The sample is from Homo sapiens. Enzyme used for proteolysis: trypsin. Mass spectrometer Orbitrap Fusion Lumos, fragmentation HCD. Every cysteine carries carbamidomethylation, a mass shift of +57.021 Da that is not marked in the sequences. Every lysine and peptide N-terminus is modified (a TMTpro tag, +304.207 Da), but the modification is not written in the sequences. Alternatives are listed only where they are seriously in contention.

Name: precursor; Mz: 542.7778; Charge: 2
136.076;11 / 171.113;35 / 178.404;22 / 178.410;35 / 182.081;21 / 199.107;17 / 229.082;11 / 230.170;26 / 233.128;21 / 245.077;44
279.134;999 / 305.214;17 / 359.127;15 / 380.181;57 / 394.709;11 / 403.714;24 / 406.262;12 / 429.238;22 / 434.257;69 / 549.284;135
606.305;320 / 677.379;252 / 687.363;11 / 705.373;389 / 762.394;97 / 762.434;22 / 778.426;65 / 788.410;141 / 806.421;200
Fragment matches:
182.081: y1 +Y
279.134: y2 +P
380.181: y3 +T
434.257: b1 +E
549.284: b2 +D
606.305: b3 +G
705.373: b4 +V
806.421: b5 +T
687.363: b4-H2O
788.410: b5-H2O
406.262: a1
677.379: a4
778.426: a5
171.113: int TP-CO
199.107: int TP
136.076: Imm-Y
305.214: cleaved tag
Putative peptide: EDGVTPY (confident)
PTMs: only the fixed ones | Elemental formula: C42[13C]7H74N8[15N]2O17 | Specificity: one end was not made by the enzyme